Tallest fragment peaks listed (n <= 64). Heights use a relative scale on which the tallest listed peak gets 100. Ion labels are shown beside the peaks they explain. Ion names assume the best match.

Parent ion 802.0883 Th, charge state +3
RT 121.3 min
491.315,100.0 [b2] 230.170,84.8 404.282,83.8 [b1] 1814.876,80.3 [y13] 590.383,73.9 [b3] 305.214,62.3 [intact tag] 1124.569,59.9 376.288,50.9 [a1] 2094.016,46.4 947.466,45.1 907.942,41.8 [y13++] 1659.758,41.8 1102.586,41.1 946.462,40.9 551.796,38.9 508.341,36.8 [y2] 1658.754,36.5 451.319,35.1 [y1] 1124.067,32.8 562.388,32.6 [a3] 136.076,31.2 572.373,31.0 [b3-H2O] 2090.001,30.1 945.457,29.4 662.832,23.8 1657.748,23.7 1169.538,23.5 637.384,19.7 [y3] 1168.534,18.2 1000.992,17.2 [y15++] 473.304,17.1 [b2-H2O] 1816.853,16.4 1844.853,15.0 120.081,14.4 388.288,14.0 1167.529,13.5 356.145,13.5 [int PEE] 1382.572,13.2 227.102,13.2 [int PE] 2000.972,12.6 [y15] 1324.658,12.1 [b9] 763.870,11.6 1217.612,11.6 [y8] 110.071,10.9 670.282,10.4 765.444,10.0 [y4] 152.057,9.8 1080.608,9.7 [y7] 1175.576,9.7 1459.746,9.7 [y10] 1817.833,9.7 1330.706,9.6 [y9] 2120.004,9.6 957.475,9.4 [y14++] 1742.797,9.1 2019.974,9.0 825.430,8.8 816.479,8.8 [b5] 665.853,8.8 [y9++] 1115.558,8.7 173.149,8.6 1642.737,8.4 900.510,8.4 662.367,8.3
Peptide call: [TMTpro]-VSVPEEELDAMLQEGK[TMTpro] with a sodium ion in place of a proton (+21.982 Da); the site is not settled - 90%
Protein: Myosin regulatory light chain 2, atrial isoform (MYL7, Q01449) | Observed mass: 2403.243 Da

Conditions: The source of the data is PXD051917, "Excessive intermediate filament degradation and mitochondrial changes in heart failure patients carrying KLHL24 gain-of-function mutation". Organism(s): Homo sapiens. The digest was prepared with trypsin. Acquisition: HCD on Orbitrap Exploris 480.